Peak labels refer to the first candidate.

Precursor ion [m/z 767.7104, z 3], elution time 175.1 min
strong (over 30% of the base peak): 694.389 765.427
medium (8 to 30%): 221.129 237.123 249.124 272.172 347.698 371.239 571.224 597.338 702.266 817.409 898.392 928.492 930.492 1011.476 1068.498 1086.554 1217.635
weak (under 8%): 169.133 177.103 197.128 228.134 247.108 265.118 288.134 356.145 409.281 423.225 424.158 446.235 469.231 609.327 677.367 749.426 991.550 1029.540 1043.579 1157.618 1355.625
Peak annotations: y2 +PR 272.172, y3 +V 371.239, y5 +PE 597.338, y6 +P 694.389, y6²⁺ 347.698, y7 +A 765.427, y8 +Y 928.492, y9 +T 1029.540, y10 +G 1086.554, b4 424.158, b5 +F 571.224, b6 +M 702.266, b8 +PV 898.392, b9 +L 1011.476, b10 +G 1068.498, y6-NH3 677.367, y17-H2O²⁺ 930.492, b13-H2O 1355.625, int. PV-CO 169.133, int. PV 197.128, int. TY-CO 237.123, int. TY-H2O 247.108, int. TY 265.118, int. PPEV 423.225
Candidate peptides:
1) NDGHFMPVLGFGTYAPPEVPR [99%]
Theoretical neutral mass: 2300.1048 Da
Precursor mass error: +2.0 ppm
Intensity explained: 76%
Neutral mass: 2300.109 Da
Stretches of unproven order: N1-H4, P7-V8, P17-E18, P20-R21

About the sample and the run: The sample originates from Homo sapiens. Sample conditions: material: colon mucosa biopsy (sigmoid); clinical group: ulcerative colitis (non-inflamed tissue); method: nanoLC C18, Q Exactive Plus, positive DDA, label-free. The technique used to fragment the peptides was HCD.